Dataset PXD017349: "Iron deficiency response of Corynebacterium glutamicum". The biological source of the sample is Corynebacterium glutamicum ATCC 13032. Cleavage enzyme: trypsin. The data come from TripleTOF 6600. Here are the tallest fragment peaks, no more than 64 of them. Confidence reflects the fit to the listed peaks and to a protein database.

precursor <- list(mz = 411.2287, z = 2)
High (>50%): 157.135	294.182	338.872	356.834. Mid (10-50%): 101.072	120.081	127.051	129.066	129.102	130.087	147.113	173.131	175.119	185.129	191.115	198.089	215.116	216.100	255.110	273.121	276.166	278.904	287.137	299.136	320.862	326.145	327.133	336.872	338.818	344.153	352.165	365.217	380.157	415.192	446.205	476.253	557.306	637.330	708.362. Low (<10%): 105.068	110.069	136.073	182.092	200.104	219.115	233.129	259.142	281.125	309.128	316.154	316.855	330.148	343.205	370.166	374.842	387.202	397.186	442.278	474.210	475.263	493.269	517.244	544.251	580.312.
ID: LAGSQAFK
Match probability: 99%
Close rivals: none
PTMs: none | Calculated monoisotopic mass: 820.4443 Da | Error: -1.8 ppm | Explained intensity: 50% | Bond coverage: 7 of 7 | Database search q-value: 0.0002
Fragment matches:
a2+	157.135
y2+	294.182
imm(Q)	101.072
int. AGS	216.100
y1+	147.113
y1-H2O+	129.102
y7+	708.362
int. AGSQ	344.153
int. GSQ	273.121
int. GSQ-H2O	255.110
y3+	365.217
y6+	637.330
y1-NH3+	130.087
imm(F)	120.081
int. SQA	287.137
b2+	185.129
int. AGS-H2O	198.089
y4-NH3+	476.253
y5+	580.312
y4-H2O+	475.263
y4+	493.269